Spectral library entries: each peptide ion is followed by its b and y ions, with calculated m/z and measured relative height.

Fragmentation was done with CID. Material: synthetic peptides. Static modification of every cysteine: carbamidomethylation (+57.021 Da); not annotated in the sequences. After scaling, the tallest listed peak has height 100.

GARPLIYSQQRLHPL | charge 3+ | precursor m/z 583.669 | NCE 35
229.155 19 y2
240.152 1 y4^2
248.156 1 b5^2
285.167 2 b3
304.698 1 b6^2
318.203 1 y5^2
366.214 1 y3
382.220 1 b4
382.232 1 y6^2
386.229 1 b7^2
429.745 1 b8^2
446.262 1 y7^2
479.298 1 y4
489.778 1 y8^2
493.775 1 b9^2
495.304 2 b5
557.804 1 b10^2
571.309 1 y9^2
608.388 3 b6
627.851 1 y10^2
635.399 4 y5
635.854 4 b11^2
684.393 1 y11^2
692.396 13 b12^2
732.920 5 y12^2
760.926 100 b13^2
763.457 2 y6
771.451 2 b7
809.452 1 b14^2
846.489 1 y14^2
858.483 1 b8
891.516 1 y7
978.548 1 y8
986.542 1 b9
1114.600 1 b10
1141.611 1 y9
1254.695 1 y10
1270.702 1 b11
1367.779 1 y11
1383.786 1 b12

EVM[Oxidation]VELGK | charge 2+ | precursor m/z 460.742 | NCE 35
147.113 3 y1
204.134 52 y2
223.634 1 y4^2
229.118 4 b2
273.168 1 y5^2
317.218 58 y3
346.686 43 y6^2
376.154 4 b3
396.220 2 y7^2
446.261 100 y4
475.222 1 b4
545.329 59 y5
604.265 1 b5
692.365 21 y6
717.349 2 b6
774.370 1 b7
791.433 1 y7

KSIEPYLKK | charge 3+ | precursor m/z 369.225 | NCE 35
138.108 1 y2^2
147.113 4 y1
165.113 1 b3^2
194.650 2 y3^2
216.134 1 b2
229.634 1 b4^2
275.208 4 y2
276.181 1 y4^2
278.160 1 b5^2
324.708 100 y5^2
329.218 4 b3
388.292 26 y3
389.229 6 y6^2
416.234 1 b7^2
445.771 7 y7^2
458.261 21 b4
480.282 4 b8^2
489.287 97 y8^2
551.355 8 y4
555.314 9 b5
648.408 16 y5
718.377 2 b6
777.451 5 y6
831.461 1 b7

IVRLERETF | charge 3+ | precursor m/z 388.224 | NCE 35
166.086 12 y1
185.134 10 b3^2
213.160 4 b2
241.676 1 b4^2
267.134 2 y2
306.197 1 b5^2
341.164 1 y5^2
369.261 1 b3
384.248 1 b6^2
396.177 1 y3
448.769 4 b7^2
475.756 79 y7^2
482.345 1 b4
499.293 58 b8^2
525.291 100 y8^2
552.278 2 y4
611.388 1 b5
681.320 1 y5
794.404 1 y6

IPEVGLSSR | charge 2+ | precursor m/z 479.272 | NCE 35
175.119 1 y1
211.144 3 b2
231.637 1 y4^2
260.148 1 y5^2
262.151 1 y2
309.682 1 y6^2
340.187 3 b3
349.183 5 y3
374.203 1 y7^2
422.730 100 y8^2
439.255 4 b4
462.267 2 y4
496.277 1 b5
519.289 18 y5
609.361 1 b6
618.357 12 y6
696.393 1 b7
747.400 13 y7
783.425 1 b8
844.452 7 y8

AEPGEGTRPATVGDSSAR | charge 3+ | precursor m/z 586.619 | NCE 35
167.098 1 y3^2
175.119 1 y1
201.087 7 b2
246.156 1 y2
268.127 1 y5^2
298.140 1 b3
333.188 1 y3
346.172 1 y7^2
355.161 1 b4
399.691 2 b8^2
420.220 3 y4
432.215 1 y9^2
448.217 1 b9^2
480.741 3 y10^2
483.736 6 b10^2
484.204 6 b5
534.259 2 b11^2
535.247 2 y5
541.225 2 b6
558.791 3 y11^2
583.794 1 b12^2
592.269 2 y6
609.315 2 y12^2
612.304 2 b13^2
637.826 15 y13^2
642.273 1 b7
669.818 1 b14^2
691.337 1 y7
702.347 4 y14^2
713.334 1 b15^2
730.858 3 y15^2
779.384 100 y16^2
792.368 1 b17^2
792.385 1 y8
798.374 2 b8
863.422 1 y9
895.427 1 b9
960.474 1 y10
966.464 1 b10
1067.512 1 b11

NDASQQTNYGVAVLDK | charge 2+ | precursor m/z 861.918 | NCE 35
262.140 11 y2
301.114 12 b3
375.224 62 y3
388.146 9 b4
474.292 31 y4
516.205 12 b5
540.290 1 y10^2
545.329 77 y5
604.320 2 y11^2
644.263 33 b6
644.398 33 y6
668.349 5 y12^2
701.419 76 y7
711.865 12 y13^2
745.311 18 b7
747.383 29 y14^2
804.897 7 y15^2
864.483 1 y8
978.525 50 y9
1022.417 32 b9
1079.439 100 b10
1079.573 100 y10
1178.507 33 b11
1207.632 77 y11
1249.544 20 b12
1335.690 32 y12
1348.613 56 b13
1422.722 42 y13
1461.697 22 b14
1493.759 5 y14
1576.724 14 b15
1608.786 1 y15

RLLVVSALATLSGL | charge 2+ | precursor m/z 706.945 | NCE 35
270.192 1 b2
276.155 7 y3
370.245 1 b7^2
383.277 4 b3
389.239 5 y4
462.305 7 b9^2
482.345 11 b4
490.287 12 y5
512.829 10 b10^2
561.324 12 y6
569.371 11 b11^2
581.413 12 b5
612.887 35 b12^2
641.398 100 b13^2
668.445 8 b6
674.408 29 y7
739.482 35 b7
745.445 2 y8
832.477 10 y9
852.567 23 b8
923.604 21 b9
931.546 11 y10
1024.651 15 b10
1030.614 6 y11
1137.735 28 b11
1143.698 2 y12
1224.767 2 b12
1281.789 2 b13

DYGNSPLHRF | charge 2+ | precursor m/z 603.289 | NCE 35
279.098 8 b2
322.187 25 y2
335.195 6 y5^2
336.119 4 b3
378.711 4 y6^2
435.733 6 y7^2
450.162 6 b4
459.246 22 y3
464.243 45 y8^2
520.749 48 b9^2
537.194 32 b5
545.775 100 y9^2
572.330 6 y4
634.247 1 b6
669.383 61 y5
747.331 3 b7
756.415 27 y6
870.458 5 y7
884.390 15 b8
927.480 14 y8
1040.491 1 b9
1090.543 1 y9